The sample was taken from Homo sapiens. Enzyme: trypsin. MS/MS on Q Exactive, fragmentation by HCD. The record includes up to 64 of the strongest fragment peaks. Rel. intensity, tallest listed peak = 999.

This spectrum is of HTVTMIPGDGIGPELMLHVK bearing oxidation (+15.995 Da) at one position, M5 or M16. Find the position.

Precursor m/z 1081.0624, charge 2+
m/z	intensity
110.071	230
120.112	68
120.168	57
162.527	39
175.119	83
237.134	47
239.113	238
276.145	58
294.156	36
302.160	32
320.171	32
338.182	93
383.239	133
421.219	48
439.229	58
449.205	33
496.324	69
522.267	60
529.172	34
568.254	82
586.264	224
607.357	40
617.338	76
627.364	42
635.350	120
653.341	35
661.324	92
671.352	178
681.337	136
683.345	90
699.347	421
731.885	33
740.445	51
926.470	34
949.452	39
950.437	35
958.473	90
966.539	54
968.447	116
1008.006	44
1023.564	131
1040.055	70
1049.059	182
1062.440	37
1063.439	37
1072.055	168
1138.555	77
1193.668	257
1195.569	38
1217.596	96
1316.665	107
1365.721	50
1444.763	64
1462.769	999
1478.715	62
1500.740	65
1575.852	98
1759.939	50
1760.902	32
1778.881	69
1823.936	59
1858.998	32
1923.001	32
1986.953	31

M5 is the modified position, so the peptide reads HTVTM(ox)IPGDGIGPELMLHVK. Supporting ion data: b6 at 699.347, y11 at 1193.668 and y14 at 1462.769. Fit: M5, not M16.

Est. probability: 99%
Ions assigned: [(1462.769, "y14"), (699.347, "b6"), (1193.668, "y11"), (239.113, "b2"), (110.071, "Imm-H"), (586.264, "b5"), (1049.059, "prec-CH4SO 2+"), (671.352, "a6"), (1072.055, "prec-H2O 2+"), (681.337, "b6-H2O"), (383.239, "y3"), (1023.564, "y9"), (635.350, "b6-CH4SO"), (968.447, "b9"), (1575.852, "y15"), (338.182, "b3"), (958.473, "b18 2+"), (568.254, "b5-H2O"), (1138.555, "b11"), (1778.881, "b17"), (496.324, "y4"), (1444.763, "y14-H2O"), (522.267, "b5-CH4SO"), (1823.936, "y17"), (439.229, "b4"), (966.539, "y8"), (740.445, "y6"), (1759.939, "y17-CH4SO"), (1365.721, "y13"), (421.219, "b4-H2O"), (237.134, "internal-HV"), (1008.006, "b19 2+"), (627.364, "y5"), (1195.569, "b12"), (950.437, "b9-H2O"), (449.205, "internal-TVTM(ox)"), (731.885, "y14 2+"), (1858.998, "y18-CH4SO"), (320.171, "b3-H2O"), (1923.001, "y18")]